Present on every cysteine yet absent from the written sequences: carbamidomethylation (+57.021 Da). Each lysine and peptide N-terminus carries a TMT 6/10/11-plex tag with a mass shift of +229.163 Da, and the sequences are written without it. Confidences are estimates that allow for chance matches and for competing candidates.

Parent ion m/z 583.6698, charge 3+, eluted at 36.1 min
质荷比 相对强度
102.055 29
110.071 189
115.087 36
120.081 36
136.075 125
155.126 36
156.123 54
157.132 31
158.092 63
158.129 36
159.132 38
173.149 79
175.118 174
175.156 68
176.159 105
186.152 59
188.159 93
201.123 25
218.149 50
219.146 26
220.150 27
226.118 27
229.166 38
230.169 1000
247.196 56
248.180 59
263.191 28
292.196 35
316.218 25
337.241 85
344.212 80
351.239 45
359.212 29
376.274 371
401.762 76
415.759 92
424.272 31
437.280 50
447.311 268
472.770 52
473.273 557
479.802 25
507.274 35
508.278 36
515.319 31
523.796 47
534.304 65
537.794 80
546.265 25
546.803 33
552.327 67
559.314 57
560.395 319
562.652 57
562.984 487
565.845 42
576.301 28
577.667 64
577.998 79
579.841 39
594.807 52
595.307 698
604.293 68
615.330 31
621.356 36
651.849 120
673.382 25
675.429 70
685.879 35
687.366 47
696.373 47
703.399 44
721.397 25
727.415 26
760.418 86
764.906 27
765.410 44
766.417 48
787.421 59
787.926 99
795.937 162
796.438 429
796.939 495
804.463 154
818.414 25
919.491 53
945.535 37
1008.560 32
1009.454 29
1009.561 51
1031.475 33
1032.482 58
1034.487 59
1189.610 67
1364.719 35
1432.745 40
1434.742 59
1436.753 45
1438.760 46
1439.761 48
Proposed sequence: NKEDEDIAK (prob. 0.99)
Modified residues: only the fixed ones
Monoisotopic mass: 1747.9925 Da
Mass error: -2.8 ppm
Explained intensity: 45%
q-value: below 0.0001
Protein: Signal transducing adapter molecule 2 (Stam2, O88811)
Location: 164-172
Species: Mus musculus
Stretches of unproven order: none
Peaks accounted for: {"102.055": "immonium E", "230.169": "cleaved tag", "316.218": "a1", "344.212": "b1", "351.239": "b2 2+", "376.274": "y1", "415.759": "b3 2+", "447.311": "y2", "473.273": "b4 2+", "537.794": "b5 2+", "560.395": "y3", "577.667": "prec-H2O 3+", "577.998": "prec-NH3 3+", "595.307": "b6 2+", "651.849": "b7 2+", "675.429": "y4", "687.366": "b8 2+", "703.399": "y8 2+", "804.463": "y5", "919.491": "y6", "945.535": "b4", "1189.610": "b6"}

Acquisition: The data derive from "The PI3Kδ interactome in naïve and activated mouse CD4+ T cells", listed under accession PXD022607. The sample under study is from Mus musculus. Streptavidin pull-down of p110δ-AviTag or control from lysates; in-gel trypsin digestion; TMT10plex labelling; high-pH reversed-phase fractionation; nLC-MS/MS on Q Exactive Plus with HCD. Sample details: material: CD4+ T cell blasts; extract: streptavidin affinity purification; mixed: p110δ-AviTag vs control pull-down, unstimulated vs TCR-stimulated. The proteins underwent trypsin digestion. Note that the data were acquired on Q Exactive Plus with HCD fragmentation.